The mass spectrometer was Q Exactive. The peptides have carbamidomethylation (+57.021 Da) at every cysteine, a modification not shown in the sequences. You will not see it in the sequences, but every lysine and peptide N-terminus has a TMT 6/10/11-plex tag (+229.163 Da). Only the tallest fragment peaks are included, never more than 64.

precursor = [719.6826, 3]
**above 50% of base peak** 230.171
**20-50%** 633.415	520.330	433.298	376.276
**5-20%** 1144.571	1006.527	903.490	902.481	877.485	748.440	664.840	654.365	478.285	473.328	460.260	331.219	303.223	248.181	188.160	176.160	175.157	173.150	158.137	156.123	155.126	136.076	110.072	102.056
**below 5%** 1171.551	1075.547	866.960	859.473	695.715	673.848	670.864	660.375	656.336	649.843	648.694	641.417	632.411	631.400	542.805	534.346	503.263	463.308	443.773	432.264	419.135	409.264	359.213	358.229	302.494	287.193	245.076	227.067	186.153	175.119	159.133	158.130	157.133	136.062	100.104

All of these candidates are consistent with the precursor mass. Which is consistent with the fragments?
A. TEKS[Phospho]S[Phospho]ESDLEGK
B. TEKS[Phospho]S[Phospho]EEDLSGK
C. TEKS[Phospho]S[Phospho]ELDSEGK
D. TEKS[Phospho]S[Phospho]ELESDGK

Answer: B, TEKS[Phospho]S[Phospho]EEDLSGK.

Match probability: 99%
Peak identities: imm. E 102.06; whole tag 230.17; a1 303.22; b1 331.22; y1 376.28; b3^2+ 409.26; a2 432.26; y2 433.30; b4-H3PO4^2+ 443.77; b2 460.26; y3 520.33; y4 633.42; y5 748.44; y6-H2O 859.47; y6 877.49; y7 1006.53; y8-H3PO4 1075.55